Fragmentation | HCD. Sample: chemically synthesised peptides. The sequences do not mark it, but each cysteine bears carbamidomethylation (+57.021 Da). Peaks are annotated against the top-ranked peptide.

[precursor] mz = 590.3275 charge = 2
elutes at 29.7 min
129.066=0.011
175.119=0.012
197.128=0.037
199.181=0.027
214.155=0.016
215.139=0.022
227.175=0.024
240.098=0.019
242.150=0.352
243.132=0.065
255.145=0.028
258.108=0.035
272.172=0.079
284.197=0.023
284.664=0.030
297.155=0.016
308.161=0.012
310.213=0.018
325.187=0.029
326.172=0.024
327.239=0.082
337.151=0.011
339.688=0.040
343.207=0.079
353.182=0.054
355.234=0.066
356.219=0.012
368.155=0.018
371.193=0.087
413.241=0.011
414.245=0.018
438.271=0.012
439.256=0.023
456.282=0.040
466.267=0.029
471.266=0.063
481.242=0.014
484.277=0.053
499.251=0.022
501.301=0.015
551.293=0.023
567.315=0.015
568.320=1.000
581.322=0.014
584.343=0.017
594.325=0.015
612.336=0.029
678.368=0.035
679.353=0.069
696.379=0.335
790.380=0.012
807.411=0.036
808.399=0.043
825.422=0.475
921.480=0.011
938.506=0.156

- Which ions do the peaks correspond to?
  y1 175.119
y2 272.172
y3 343.207
y4 414.245
y5 471.266
y6 568.320
y6++ 284.664
y7 696.379
y8 825.422
y9 938.506
b2 129.066
b3 242.150
b4 355.234
b5 484.277
b6 612.336
y2-NH3 255.145
y6-NH3 551.293
y7-NH3 679.353
y8-H2O 807.411
y8-NH3 808.399
y9-NH3 921.480
b5-H2O 466.267
b6-H2O 594.325
a3 214.155
a4 327.239
a5 456.282
a6 584.343
prec-H2O++ 581.322
int LL-CO 199.181
int LE-CO 215.139
int LL 227.175
int EQ-H2O 240.098
int LE 243.132
int EQ 258.108
int GLL 284.197
int PGAA 297.155
int LEQ-H2O 353.182
int LLE 356.219
int LEQ 371.193
int GLLE 413.241

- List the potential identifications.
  {"AGLLEQPGAAPR": "99%"}

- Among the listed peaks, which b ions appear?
  b2, b3, b4, b5 and b6.

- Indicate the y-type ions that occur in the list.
  y1, y2, y3, y4, y5, y6, y7, y8 and y9.